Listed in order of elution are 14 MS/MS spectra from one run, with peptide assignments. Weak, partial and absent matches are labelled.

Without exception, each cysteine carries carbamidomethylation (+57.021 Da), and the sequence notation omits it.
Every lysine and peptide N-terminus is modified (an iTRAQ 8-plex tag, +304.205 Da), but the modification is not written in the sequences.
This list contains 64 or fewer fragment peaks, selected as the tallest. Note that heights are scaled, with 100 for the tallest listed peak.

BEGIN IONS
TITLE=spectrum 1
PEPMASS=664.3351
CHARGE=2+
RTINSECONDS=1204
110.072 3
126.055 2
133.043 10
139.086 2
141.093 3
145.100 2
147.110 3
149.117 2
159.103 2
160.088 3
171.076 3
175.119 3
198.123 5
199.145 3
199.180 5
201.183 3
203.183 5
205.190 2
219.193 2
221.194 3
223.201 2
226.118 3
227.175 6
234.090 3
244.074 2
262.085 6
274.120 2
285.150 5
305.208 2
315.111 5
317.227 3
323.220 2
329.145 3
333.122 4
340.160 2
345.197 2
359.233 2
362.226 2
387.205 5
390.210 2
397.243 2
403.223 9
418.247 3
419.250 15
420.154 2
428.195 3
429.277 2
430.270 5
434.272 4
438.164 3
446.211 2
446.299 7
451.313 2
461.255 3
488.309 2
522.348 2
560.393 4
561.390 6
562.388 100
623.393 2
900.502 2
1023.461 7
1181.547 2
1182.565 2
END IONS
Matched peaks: no assignments
Call: not identified

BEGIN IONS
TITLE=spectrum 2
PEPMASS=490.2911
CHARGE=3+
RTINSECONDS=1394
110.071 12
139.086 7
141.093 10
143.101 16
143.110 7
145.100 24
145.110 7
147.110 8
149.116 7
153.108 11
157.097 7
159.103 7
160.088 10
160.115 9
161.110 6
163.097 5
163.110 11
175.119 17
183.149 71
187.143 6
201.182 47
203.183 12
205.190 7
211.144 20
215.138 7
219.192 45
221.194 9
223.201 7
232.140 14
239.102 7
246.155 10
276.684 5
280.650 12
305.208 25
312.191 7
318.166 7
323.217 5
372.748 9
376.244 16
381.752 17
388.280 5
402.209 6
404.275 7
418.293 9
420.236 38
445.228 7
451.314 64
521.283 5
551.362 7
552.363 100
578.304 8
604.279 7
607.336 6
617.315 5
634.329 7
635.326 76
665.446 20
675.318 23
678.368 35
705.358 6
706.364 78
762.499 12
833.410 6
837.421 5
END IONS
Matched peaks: internal PI-CO at 183.149 | internal IT-CO at 187.143 | internal PI at 211.144 | internal IT at 215.138 | y2++ at 276.684 | whole tag at 305.208 | internal PIT at 312.191 | y4-H2O++ at 372.748 | y4++ at 381.752 | b1 at 420.236 | y1 at 451.314 | b2 at 521.283 | y2 at 552.363 | b3 at 578.304 | b4-H2O at 617.315 | b4 at 635.326 | y3 at 665.446 | a5 at 678.368 | b5 at 706.364 | y4 at 762.499
Call: DTGGAPITK via the M+1 peak
Probability correct: 99%
Modified residues: only the fixed ones
Calculated monoisotopic mass: 1466.8554 Da
Species: Penaeus vannamei

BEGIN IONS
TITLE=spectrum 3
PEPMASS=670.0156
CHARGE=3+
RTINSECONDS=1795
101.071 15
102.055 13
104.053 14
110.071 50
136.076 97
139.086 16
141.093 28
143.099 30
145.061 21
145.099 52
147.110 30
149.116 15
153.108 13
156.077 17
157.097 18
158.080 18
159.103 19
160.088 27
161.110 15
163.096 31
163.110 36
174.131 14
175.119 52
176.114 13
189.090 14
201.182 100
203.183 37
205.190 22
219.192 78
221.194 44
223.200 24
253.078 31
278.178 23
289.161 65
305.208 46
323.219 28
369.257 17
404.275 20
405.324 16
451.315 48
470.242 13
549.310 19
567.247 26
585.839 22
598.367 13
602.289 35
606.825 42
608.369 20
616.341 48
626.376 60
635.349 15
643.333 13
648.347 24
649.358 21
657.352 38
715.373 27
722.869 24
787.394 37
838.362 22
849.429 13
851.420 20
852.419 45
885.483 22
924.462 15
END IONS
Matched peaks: Imm-Y at 136.076 | y1 at 175.119 | y3 at 289.161 | y5 at 567.247 | b5++ at 585.839 | b6-H2O++ at 626.376 | y8 at 838.362
Call: FNKGDVGDYDGGR
Probability correct: 40%

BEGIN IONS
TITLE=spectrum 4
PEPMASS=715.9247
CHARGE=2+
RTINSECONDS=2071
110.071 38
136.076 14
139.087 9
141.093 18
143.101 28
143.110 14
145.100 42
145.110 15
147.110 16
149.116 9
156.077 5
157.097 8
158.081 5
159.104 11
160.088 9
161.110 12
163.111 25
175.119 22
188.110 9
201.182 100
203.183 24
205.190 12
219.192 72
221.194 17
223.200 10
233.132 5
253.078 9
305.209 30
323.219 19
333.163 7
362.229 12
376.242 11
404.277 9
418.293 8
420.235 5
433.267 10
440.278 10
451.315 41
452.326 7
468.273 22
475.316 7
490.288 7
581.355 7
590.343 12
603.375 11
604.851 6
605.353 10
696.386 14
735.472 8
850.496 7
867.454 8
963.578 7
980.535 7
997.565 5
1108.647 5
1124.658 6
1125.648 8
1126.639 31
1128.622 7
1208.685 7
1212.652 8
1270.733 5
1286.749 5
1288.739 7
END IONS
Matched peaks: Imm-Y at 136.076 | a1 at 440.278 | y1 at 451.315 | b1 at 468.273 | b2 at 581.355 | b3 at 696.386 | y4 at 735.472 | y5 at 850.496 | b5 at 867.454 | y6 at 963.578 | b6 at 980.535
Call: YLDGNLK
Probability correct: 95%
Modified residues: only the fixed ones
Calculated monoisotopic mass: 1429.8390 Da
Mass error: -2.9 ppm
Species: Penaeus vannamei
Cleavage: one end was not made by the enzyme

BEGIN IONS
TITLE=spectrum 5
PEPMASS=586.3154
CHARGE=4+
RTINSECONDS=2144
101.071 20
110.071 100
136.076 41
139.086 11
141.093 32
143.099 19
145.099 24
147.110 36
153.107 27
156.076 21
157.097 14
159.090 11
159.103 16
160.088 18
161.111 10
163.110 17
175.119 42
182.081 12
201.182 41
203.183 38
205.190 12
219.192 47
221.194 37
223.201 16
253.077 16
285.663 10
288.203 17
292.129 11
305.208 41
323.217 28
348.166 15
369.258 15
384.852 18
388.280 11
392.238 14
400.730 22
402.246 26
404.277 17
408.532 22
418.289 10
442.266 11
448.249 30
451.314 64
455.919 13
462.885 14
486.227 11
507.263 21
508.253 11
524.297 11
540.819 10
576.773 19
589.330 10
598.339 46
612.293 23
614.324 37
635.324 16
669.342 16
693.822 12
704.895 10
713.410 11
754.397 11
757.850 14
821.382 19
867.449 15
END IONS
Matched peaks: Imm-Q at 101.071 | y1 at 175.119 | y2 at 288.203 | b1 at 392.238 | y4 at 402.246 | b2 at 507.263 | y6 at 614.324 | b3 at 635.324 | y10++ at 704.895 | b5 at 821.382
Call: SDQADLTNFKPDGGLR
Probability correct: 85%
Modified residues: only the fixed ones
Calculated monoisotopic mass: 2341.2487 Da
Mass error: -6.9 ppm
Species: Penaeus vannamei
Cleavage: one end was not made by the enzyme

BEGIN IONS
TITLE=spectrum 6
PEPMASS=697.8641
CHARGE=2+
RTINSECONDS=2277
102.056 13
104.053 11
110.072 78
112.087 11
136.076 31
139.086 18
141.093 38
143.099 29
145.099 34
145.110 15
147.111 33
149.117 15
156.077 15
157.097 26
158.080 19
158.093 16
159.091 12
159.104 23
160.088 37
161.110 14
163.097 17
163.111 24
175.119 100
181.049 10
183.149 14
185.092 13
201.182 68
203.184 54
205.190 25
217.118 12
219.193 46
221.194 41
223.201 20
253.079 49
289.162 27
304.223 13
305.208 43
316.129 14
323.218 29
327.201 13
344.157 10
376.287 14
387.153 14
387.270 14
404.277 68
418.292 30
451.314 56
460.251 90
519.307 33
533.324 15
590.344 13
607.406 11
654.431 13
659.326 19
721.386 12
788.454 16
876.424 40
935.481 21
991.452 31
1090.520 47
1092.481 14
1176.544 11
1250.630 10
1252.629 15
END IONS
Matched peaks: Imm-E at 102.056 | Imm-M at 104.053 | Imm-R-NH3 at 112.087 | y1-NH3 at 158.093 | y1 at 175.119 | y3-NH3 at 344.157 | a1 at 376.287 | b1 at 404.277 | y4 at 460.251 | b2 at 519.307 | b3 at 590.344 | b4 at 721.386 | y8 at 876.424 | b6 at 935.481 | y9 at 991.452
Call: VDAMVDVGER
Probability correct: 99%
Modified residues: only the fixed ones
Calculated monoisotopic mass: 1393.7178 Da
Mass error: -3.0 ppm
Species: Penaeus vannamei
Cleavage: one end was not made by the enzyme

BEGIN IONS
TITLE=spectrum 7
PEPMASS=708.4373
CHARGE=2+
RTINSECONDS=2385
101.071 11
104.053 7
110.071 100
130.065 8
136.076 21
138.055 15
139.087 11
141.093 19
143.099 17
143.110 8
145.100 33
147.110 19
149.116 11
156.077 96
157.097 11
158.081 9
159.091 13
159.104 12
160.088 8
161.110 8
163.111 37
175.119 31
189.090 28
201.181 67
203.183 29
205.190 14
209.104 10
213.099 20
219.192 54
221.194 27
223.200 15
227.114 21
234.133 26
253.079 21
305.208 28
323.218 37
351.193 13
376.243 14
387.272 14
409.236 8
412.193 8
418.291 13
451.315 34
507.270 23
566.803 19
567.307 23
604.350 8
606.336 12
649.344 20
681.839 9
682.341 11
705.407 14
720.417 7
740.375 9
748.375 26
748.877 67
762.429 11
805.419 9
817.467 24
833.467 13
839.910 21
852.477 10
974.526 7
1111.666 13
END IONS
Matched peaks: y1 at 451.315 | b2 at 507.270 | b3 at 606.336 | b4 at 705.407 | b5 at 852.477
Call: SDVVFLK
Probability correct: 65%

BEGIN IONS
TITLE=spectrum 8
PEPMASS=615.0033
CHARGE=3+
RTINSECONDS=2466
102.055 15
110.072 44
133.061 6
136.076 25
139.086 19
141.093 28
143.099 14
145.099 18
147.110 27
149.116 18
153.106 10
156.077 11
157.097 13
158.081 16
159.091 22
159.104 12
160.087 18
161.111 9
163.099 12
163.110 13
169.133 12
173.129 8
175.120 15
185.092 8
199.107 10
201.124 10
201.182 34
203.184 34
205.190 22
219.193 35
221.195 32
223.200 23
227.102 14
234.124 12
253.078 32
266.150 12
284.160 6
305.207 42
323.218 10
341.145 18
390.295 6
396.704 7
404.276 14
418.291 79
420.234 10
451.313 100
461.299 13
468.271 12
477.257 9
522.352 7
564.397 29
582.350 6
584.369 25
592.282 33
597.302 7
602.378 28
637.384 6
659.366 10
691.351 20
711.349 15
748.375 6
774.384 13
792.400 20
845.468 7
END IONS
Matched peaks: Imm-E at 102.055 | whole tag at 305.207 | y1 at 451.313 | b2 at 477.257 | y2 at 564.397 | b3 at 592.282 | b4 at 691.351 | b5-H2O at 774.384 | b5 at 792.400
Call: GDDVTPENFLK
Probability correct: 99%
Modified residues: only the fixed ones
Calculated monoisotopic mass: 1841.9985 Da
Mass error: -5.6 ppm
Species: Penaeus vannamei
Cleavage: one end was not made by the enzyme

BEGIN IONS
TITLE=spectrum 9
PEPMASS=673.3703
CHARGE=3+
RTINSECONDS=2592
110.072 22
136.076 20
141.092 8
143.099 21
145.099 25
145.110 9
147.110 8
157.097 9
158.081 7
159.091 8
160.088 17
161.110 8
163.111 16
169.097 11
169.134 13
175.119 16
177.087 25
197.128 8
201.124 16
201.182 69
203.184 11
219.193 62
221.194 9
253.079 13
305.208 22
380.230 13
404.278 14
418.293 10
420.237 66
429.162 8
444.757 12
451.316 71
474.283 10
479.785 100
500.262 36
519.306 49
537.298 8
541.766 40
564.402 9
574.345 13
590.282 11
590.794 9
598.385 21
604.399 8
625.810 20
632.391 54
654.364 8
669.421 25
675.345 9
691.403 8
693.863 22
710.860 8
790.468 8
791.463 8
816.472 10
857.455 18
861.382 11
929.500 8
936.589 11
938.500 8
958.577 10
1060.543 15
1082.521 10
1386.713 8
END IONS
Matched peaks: no assignments
Call: unidentified

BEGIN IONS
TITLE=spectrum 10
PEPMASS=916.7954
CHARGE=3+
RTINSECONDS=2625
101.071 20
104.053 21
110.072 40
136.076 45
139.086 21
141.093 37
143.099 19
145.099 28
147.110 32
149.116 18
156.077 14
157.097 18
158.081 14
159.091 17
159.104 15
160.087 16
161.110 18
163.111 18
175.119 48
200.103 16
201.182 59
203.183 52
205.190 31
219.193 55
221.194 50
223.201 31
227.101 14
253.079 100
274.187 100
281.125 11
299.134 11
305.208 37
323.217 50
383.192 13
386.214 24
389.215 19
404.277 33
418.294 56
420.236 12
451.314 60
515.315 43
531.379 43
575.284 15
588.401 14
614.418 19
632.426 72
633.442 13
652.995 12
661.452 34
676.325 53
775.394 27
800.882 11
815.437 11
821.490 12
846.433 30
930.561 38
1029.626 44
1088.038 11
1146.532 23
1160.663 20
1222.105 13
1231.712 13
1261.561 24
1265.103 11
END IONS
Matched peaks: Imm-Q at 101.071 | Imm-M at 104.053 | y1 at 175.119 | y2 at 274.187 | internal PSN-H2O at 281.125 | internal PSN at 299.134 | y3 at 389.215 | b1 at 418.294 | b2 at 531.379 | y5 at 575.284 | b3-H2O at 614.418 | b3 at 632.426 | y6 at 676.325 | y7 at 775.394 | y8 at 846.433 | b6 at 930.561 | b7 at 1029.626 | y11 at 1146.532 | b8 at 1160.663 | b9 at 1231.712 | y12 at 1261.561
Call: LLTPSNVMAQQN[+0.9840]GNEAVTADDVR
Probability correct: 90%
Modified residues: deamidation on N12
Calculated monoisotopic mass: 2747.3703 Da
Mass error: -2.1 ppm

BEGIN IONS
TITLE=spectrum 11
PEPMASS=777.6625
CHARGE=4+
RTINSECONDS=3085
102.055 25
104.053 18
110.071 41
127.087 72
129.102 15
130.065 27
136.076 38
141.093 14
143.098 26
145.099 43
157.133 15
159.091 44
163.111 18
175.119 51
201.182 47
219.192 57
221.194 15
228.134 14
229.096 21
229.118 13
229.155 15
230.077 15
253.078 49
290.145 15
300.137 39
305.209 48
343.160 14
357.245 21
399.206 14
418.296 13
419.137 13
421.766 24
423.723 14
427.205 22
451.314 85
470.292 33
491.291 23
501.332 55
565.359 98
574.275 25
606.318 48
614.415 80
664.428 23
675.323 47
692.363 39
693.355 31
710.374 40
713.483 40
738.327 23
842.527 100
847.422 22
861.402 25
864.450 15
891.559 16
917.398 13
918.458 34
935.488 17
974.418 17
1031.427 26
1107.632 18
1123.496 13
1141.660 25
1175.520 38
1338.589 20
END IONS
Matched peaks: Imm-E at 102.055 | Imm-M at 104.053 | internal PMA at 300.137 | whole tag at 305.209 | internal PMAV at 399.206 | y1 at 451.314 | b2 at 501.332 | y2 at 565.359 | b3 at 614.415 | y3 at 664.428 | b4 at 713.483 | b5 at 842.527 | y5 at 891.559 | y7 at 1107.632 | b8 at 1141.660
Call: PVIVEPMAVVDDNEGMSEINVNK
Probability correct: 90%
Modified residues: only the fixed ones
Calculated monoisotopic mass: 3106.6140 Da
Mass error: +2.2 ppm
Species: Penaeus vannamei

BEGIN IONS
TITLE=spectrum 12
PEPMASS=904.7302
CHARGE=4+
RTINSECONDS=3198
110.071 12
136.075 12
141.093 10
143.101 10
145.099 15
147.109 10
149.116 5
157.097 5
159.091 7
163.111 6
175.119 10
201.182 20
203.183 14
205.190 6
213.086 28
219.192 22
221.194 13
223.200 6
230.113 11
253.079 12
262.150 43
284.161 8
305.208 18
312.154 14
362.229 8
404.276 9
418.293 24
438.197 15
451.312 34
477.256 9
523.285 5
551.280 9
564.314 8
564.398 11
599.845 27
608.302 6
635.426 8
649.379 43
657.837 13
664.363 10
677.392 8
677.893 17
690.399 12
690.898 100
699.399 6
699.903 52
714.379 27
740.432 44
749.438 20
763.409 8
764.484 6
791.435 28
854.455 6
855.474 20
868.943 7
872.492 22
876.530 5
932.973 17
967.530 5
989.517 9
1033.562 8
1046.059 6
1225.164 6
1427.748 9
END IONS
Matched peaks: Imm-Y at 136.075 | y1 at 451.312 | y2 at 564.398 | b8++ at 608.302 | y3 at 635.426 | b9++ at 657.837 | b3 at 677.392 | b10++ at 714.379 | y11++ at 763.409 | y4 at 764.484 | b13++ at 868.943 | b14++ at 932.973 | b15++ at 989.517 | b16++ at 1046.059 | b10 at 1427.748
Call: RDTGNYGFVLPPDQIIPTGEETFEALK
Probability correct: 90%
Modified residues: only the fixed ones
Calculated monoisotopic mass: 3614.9082 Da
Mass error: -4.6 ppm
Species: Penaeus vannamei
Cleavage: one end was not made by the enzyme

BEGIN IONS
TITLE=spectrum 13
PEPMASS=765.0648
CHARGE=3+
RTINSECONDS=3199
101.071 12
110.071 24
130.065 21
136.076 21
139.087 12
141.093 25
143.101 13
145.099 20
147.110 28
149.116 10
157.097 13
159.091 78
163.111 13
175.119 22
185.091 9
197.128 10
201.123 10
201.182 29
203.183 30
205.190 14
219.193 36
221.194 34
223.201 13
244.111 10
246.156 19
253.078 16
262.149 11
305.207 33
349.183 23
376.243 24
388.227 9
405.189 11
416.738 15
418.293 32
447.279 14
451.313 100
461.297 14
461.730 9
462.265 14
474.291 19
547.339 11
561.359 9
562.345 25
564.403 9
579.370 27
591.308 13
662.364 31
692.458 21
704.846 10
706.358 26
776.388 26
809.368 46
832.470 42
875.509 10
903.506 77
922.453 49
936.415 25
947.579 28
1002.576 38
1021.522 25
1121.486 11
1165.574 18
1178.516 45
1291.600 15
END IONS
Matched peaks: Imm-Q at 101.071 | y1 at 175.119 | y2 at 262.149 | y3 at 349.183 | b1 at 418.293 | y4 at 462.265 | b2 at 547.339 | y5 at 591.308 | b3 at 662.364 | y7 at 776.388 | b5 at 832.470 | a6 at 875.509 | b6 at 903.506 | y8 at 936.415 | b7 at 1002.576 | y10 at 1121.486 | y11 at 1178.516 | y12 at 1291.600
Call: IEDLGAVLGGQCGQELSSR
Probability correct: 99%
Modified residues: only the fixed ones
Calculated monoisotopic mass: 2292.1687 Da
Mass error: +1.7 ppm
Species: Penaeus vannamei
Cleavage: one end was not made by the enzyme

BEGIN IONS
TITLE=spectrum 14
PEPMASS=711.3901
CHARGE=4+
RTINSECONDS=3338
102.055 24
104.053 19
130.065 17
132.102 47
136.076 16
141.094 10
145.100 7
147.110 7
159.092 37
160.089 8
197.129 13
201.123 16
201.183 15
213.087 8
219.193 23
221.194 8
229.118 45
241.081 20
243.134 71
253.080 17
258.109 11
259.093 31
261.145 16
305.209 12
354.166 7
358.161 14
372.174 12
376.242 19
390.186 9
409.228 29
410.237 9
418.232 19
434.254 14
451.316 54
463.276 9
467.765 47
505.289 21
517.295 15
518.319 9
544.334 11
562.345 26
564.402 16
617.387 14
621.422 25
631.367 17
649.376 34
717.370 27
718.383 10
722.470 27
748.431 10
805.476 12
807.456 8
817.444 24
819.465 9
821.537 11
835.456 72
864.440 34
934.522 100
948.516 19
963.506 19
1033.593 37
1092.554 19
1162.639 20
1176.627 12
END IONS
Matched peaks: Imm-E at 102.055 | Imm-M at 104.053 | b1 at 434.254 | y1 at 451.316 | b2 at 505.289 | y2 at 564.402 | y3 at 621.422 | b4 at 717.370 | y4 at 722.470 | y5 at 821.537 | b5 at 864.440 | b6 at 963.506 | b7 at 1092.554
Call: EAPDFVEMSVEQEILVTGIK
Probability correct: 99%
Modified residues: only the fixed ones
Calculated monoisotopic mass: 2841.5295 Da
Mass error: +0.6 ppm
Cleavage: one end was not made by the enzyme

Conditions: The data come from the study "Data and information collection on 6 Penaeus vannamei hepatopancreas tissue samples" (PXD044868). The sample was taken from Penaeus vannamei. Protease: trypsin. Spectra were acquired on Q Exactive HF.